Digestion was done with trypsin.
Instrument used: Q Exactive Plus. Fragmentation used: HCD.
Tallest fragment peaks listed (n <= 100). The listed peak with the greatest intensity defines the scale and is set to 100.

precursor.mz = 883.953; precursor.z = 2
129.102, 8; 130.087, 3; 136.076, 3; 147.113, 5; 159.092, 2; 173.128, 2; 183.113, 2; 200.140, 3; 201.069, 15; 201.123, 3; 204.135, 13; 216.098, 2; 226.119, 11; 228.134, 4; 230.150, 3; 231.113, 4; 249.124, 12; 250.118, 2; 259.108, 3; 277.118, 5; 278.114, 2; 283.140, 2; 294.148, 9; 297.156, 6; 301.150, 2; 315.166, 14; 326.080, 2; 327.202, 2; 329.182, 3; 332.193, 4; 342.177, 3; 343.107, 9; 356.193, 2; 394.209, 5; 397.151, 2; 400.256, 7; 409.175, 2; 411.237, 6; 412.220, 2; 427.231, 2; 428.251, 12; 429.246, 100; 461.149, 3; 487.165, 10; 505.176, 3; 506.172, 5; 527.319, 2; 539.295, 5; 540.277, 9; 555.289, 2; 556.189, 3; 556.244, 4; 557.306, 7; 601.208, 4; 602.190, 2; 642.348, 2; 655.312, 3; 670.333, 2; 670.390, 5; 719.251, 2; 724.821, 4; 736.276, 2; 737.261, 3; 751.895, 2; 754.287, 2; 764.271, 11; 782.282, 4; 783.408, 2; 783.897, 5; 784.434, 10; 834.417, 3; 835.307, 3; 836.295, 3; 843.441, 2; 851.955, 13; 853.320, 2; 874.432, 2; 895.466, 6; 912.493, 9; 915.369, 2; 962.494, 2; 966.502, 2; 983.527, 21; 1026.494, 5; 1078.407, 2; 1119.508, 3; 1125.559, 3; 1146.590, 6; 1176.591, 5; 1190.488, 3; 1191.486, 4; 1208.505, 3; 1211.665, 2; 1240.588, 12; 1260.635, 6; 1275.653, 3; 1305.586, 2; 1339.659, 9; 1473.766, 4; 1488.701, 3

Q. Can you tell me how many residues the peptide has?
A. Number of residues: 15.

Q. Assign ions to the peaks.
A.
* 315.166 = b(3)
* 851.955 = precursor-CH4SO++
* 428.251 = b(4)
* 1240.588 = y(10)
* 294.148 = y(2)
* 1339.659 = y(11)
* 129.102 = y(1)-H2O
* 400.256 = a(4)
* 297.156 = b(3)-H2O
* 1176.591 = y(10)-CH4SO
* 277.118 = y(2)-NH3
* 1026.494 = y(8)
* 147.113 = y(1)
* 783.897 = y(13)++
* 1473.766 = b(13)
* 556.244 = y(4)
* 1275.653 = y(11)-CH4SO
* 1125.559 = y(9)
* 201.123 = b(2)
* 230.150 = y(2)-CH4SO
* 655.312 = y(5)
* 834.417 = y(14)++
* 329.182 = int. TNL
* 130.087 = y(1)-NH3
* 409.175 = y(3)
* 642.348 = b(6)
* 527.319 = b(5)
* 670.333 = y(11)++
* 783.408 = y(6)
* 962.494 = y(8)-CH4SO
* 327.202 = int. NLV
* 173.128 = a(2)
* 183.113 = b(2)-H2O
* 1211.665 = b(11)
* 751.895 = y(13)-CH4SO++

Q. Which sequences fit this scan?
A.
- VTNLVDVNEKVFDM[Oxidation]K, secure
Apparently also in the isolation window: EFC[Nethylmaleimide]NYAQNLQPQGK, 2+, precursor 882.90. Ions: y(2) 204.135, y(3) 332.193, y(4) 429.246, b(3) 505.176, y(5) 557.306, y(6) 670.390, b(5) 782.282, y(7) 784.434, b(6) 853.320, y(8) 912.493, y(9) 983.527, y(10) 1146.590, b(9) 1208.505, y(11) 1260.635, y(12) 1488.701